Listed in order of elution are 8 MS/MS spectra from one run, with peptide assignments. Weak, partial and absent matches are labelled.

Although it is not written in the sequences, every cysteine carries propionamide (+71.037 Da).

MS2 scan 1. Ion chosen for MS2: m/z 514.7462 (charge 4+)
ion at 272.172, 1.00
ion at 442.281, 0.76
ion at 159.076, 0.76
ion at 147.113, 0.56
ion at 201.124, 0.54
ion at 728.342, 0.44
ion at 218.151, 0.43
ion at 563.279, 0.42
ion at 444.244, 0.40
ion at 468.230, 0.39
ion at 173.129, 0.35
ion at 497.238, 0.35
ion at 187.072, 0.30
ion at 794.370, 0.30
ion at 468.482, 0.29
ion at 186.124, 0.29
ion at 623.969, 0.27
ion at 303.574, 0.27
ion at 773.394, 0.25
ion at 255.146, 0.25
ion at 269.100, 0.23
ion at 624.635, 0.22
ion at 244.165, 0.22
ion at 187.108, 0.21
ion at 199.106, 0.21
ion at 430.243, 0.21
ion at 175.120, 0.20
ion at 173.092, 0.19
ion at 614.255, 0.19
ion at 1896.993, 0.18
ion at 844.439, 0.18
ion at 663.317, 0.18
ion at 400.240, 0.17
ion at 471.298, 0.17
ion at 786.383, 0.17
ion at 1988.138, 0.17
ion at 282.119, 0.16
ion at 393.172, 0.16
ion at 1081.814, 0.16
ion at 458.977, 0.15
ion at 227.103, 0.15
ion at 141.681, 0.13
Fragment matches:
- 147.113: y(1)
- 159.076: a(2)
- 187.072: b(2)
- 201.124: y(2)-NH3
- 218.151: y(2)
- 282.119: internal GSH
- 430.243: internal PGKF
- 444.244: y(4)
- 468.230: y(18)^4
- 468.482: y(18)^4 M+1
- 563.279: y(11)^2
- 623.969: y(18)^3
- 773.394: y(7)
- 794.370: y(15)^2
- 844.439: y(8)
Proposed peptides:
* GEPGKFEAN(deam)GSHAEVTPEAK (confidence 90%)
Share of listed intensity explained: 43%
Backbone bonds with an ion: 8 of 19

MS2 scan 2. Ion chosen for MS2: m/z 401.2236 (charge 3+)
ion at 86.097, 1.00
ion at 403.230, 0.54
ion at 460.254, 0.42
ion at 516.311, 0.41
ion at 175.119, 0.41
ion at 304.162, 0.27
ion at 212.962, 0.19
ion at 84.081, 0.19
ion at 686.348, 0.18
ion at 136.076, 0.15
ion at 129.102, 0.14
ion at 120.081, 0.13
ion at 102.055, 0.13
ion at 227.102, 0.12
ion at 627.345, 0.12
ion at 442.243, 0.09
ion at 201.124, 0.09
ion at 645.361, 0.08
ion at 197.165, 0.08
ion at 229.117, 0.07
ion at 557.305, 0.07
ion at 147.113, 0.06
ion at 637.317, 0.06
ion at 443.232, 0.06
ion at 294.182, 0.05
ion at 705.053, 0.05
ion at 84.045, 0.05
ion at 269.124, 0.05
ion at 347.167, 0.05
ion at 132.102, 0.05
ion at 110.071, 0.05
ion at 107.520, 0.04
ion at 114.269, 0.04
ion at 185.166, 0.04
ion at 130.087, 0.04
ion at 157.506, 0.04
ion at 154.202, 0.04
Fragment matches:
- 84.045: imm E-H2O
- 84.081: imm K-NH3
- 86.097: imm L/I
- 102.055: imm E
- 175.119: y(1)
- 201.124: internal VE-CO
- 227.102: internal PE
- 229.117: internal VE
- 304.162: y(2)
- 347.167: b(2)
- 403.230: y(3)
- 442.243: b(3)-H2O
- 443.232: b(3)-NH3
- 460.254: b(3)
- 516.311: y(4)
- 557.305: b(4)
- 627.345: y(5)-H2O
- 645.361: y(5)
- 686.348: b(5)
Proposed peptides:
* KW(diox)LPELVER (confidence 90%)
Share of listed intensity explained: 77%
Backbone bonds with an ion: 7 of 8
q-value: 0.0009

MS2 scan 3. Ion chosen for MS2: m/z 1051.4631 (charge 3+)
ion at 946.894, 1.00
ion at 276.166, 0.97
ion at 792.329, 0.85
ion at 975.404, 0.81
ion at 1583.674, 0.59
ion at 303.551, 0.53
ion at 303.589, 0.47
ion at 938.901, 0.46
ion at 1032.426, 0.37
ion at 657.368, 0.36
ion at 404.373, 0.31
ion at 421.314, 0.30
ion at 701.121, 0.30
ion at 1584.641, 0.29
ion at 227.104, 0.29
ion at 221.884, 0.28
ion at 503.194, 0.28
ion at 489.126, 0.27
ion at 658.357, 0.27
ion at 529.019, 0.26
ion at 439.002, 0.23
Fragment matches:
- 276.166: y(2)
- 792.329: y(14)^2
- 946.894: y(17)^2
- 975.404: y(18)^2
- 1032.426: y(8)
Proposed peptides:
* GWSGNSWGGISLGPPDPGPNGETYDDFDTR via the M+1 peak (confidence 55%)

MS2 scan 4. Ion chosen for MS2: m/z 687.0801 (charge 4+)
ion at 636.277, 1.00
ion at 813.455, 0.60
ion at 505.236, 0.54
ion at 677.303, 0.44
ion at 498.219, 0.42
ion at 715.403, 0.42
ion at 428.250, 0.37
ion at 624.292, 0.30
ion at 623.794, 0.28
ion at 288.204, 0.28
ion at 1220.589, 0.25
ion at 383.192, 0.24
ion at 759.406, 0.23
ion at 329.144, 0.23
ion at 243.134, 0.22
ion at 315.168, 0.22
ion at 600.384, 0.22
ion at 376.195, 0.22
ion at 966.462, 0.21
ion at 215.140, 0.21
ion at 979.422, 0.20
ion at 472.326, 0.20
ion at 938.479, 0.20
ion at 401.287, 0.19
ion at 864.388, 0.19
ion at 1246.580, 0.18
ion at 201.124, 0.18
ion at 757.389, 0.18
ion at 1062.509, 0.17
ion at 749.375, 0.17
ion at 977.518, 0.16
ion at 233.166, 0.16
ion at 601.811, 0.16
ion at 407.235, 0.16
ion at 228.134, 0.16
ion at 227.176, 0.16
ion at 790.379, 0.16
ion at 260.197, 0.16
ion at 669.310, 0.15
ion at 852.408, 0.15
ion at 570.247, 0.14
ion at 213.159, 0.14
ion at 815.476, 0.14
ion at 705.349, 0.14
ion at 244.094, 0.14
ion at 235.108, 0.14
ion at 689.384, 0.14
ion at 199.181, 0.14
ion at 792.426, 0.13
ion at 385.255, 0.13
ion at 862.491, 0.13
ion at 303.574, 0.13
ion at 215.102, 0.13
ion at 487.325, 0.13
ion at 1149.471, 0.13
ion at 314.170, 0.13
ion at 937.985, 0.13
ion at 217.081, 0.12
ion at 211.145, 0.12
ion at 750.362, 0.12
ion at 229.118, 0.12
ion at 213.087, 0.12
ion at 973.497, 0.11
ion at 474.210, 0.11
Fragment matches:
- 213.159: b(2)
- 314.170: internal ALE
- 376.195: y(3)
- 383.192: internal PGLD
- 407.235: b(4)-H2O
- 498.219: internal PGLDD
- 505.236: y(4)
- 623.794: y(11)^2
- 624.292: y(11)^2 M+1
- 636.277: y(5)
- 749.375: y(6)
- 864.388: y(7)
- 979.422: y(8)
- 1246.580: y(11)
Proposed peptides:
* VLDPNTQECLALEPGLDDIMENSR via the M+2 peak (confidence 85%)
Share of listed intensity explained: 31%
Backbone bonds with an ion: 8 of 23
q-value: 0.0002

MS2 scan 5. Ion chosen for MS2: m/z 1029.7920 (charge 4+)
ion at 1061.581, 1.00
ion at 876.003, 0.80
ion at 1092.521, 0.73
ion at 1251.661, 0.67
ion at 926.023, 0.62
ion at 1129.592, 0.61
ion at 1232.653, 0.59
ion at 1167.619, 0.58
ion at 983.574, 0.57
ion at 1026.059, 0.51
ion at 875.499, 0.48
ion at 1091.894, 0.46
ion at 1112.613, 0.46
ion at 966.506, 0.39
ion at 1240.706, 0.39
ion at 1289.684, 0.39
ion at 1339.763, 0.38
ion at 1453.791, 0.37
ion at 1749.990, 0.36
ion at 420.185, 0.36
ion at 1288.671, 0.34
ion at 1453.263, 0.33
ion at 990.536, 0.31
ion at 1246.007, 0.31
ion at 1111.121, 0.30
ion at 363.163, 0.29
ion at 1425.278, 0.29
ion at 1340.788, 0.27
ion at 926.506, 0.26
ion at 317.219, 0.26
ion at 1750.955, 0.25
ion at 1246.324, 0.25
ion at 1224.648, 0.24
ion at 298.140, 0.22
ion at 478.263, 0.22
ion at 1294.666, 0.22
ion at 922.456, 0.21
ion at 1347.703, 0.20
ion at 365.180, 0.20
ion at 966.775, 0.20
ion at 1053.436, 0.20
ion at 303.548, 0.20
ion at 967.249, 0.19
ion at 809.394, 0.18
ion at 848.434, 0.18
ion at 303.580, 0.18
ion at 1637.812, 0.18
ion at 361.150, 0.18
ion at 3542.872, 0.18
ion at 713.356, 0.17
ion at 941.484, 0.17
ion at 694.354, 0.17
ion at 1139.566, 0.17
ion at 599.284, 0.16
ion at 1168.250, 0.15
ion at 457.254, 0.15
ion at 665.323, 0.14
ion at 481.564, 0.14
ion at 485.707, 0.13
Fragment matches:
- 298.140: internal PEA
- 317.219: y(3)
- 363.163: b(3)
- 420.185: b(4)
- 599.284: b(6)-NH3
- 875.499: y(16)^2
- 876.003: y(16)^2 M+1
- 926.023: y(17)^2
- 983.574: y(9)
- 990.536: y(18)^2
- 1026.059: y(19)^2
- 1061.581: y(20)^2
- 1091.894: y(32)^3
- 1111.121: y(21)^2
- 1112.613: y(10)
- 1129.592: y(33)^3
- 1232.653: y(36)^3
- 1240.706: y(11)
- 1251.661: y(37)^3
- 1289.684: y(24)^2
- 1339.763: y(12)
- 1453.263: y(28)^2
- 1749.990: y(16)
Proposed peptides:
* SFQGPVLIGSSHGGVNIEDVAAETPEAIVKEPIDIVEGIK via the M+1 peak (confidence 65%)
* SFQGPVLIGSSHGGVN(deam)IEDVAAETPEAIVKEPIDIVEGIK (confidence 10%)

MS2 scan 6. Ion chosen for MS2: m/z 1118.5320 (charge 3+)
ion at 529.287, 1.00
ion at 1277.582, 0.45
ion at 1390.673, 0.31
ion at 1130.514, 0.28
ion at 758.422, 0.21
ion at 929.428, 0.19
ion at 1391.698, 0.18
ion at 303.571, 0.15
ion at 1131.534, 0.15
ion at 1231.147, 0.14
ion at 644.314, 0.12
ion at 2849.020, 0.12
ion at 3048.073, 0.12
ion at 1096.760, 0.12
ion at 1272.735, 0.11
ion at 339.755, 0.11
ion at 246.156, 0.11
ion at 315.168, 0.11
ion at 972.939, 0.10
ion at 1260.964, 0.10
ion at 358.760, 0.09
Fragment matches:
- 246.156: y(2)
- 315.168: internal SNI
- 529.287: y(4)
- 644.314: y(5)
- 1130.514: y(10)
- 1277.582: y(11)
- 1390.673: y(12)
Proposed peptides:
* QDWLQTSFGGGDLTAASNIIFSNGDLDPWAR via the M+1 peak (confidence 50%)
* QDWLQTSFGGGDLTAASN(deam)IIFSNGDLDPWAR (confidence 5%)

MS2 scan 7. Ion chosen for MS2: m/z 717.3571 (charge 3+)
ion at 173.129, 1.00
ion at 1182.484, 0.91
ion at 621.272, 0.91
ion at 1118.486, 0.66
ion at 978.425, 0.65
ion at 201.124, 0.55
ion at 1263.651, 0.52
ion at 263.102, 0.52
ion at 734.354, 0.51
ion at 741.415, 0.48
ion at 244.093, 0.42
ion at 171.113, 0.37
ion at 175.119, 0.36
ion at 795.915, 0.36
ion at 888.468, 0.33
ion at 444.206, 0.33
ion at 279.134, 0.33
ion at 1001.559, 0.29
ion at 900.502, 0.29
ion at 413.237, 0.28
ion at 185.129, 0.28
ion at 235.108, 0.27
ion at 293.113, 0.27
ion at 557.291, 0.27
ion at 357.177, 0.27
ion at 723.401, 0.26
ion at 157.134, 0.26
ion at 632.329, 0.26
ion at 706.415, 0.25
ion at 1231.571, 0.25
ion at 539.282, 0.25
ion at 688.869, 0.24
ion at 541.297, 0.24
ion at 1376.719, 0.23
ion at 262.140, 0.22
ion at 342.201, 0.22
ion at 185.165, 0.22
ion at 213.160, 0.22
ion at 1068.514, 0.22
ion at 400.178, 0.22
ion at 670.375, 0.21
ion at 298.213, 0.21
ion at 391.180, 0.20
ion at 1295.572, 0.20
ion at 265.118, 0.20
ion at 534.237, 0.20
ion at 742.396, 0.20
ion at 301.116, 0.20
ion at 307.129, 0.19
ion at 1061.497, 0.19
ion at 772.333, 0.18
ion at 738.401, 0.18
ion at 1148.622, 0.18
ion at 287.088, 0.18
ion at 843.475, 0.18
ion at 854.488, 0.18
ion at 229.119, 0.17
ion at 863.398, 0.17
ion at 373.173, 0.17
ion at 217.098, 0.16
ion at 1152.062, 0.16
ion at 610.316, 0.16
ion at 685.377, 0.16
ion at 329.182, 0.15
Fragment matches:
- 201.124: a(2)
- 229.119: b(2)
- 413.237: b(4)
- 610.316: b(6)-H2O
- 723.401: b(7)-H2O
- 741.415: b(7)
- 772.333: y(7)-NH3
- 854.488: b(8)
- 1001.559: b(9)
- 1148.622: b(10)
Proposed peptides:
* EVALNTIIFM(ox)GRVAN(deam)PCVD (confidence 45%)
* EVALNTIIFM(ox)GRVANPCVD via the M+1 peak (confidence 5%)

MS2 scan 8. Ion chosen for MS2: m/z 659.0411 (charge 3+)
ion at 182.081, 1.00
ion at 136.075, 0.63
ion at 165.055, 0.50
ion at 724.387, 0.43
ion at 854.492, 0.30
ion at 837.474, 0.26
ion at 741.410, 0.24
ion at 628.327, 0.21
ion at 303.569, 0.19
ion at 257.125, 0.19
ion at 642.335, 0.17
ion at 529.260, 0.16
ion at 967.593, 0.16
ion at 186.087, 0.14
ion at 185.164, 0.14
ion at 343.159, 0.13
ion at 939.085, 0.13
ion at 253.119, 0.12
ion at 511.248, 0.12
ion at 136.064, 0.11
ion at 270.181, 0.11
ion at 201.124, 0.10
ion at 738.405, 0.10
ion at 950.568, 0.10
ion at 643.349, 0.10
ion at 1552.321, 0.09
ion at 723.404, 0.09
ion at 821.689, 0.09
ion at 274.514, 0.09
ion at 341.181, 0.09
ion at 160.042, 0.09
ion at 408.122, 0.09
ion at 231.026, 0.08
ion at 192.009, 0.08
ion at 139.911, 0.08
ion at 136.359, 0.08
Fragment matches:
- 136.075: imm Y
- 182.081: y(1)
- 186.087: internal GAG
- 201.124: a(2)
- 253.119: y(2)
- 257.125: internal GAGA
- 270.181: internal IVG
- 343.159: b(3)
- 511.248: b(5)-H2O
- 529.260: b(5)
- 642.335: b(6)
- 723.404: b(7)-H2O
- 724.387: b(7)-NH3
- 741.410: b(7)
- 837.474: b(8)-NH3
- 854.492: b(8)
- 950.568: b(9)-NH3
- 967.593: b(9)
Proposed peptides:
* IDNSVLVLIVGLSTIGAGAY (confidence 90%)
Share of listed intensity explained: 66%
Backbone bonds with an ion: 8 of 19
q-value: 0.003

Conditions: This one is from Bos taurus. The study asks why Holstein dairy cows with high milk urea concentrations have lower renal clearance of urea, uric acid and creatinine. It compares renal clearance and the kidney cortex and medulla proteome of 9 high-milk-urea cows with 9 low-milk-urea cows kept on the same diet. Experimental condition: strain: German Holstein; material: kidney cortex and medulla; medium: total mixed ration, 15% crude protein. The digestion used trypsin. The mass spectrometer used for acquisition was Q Exactive HF.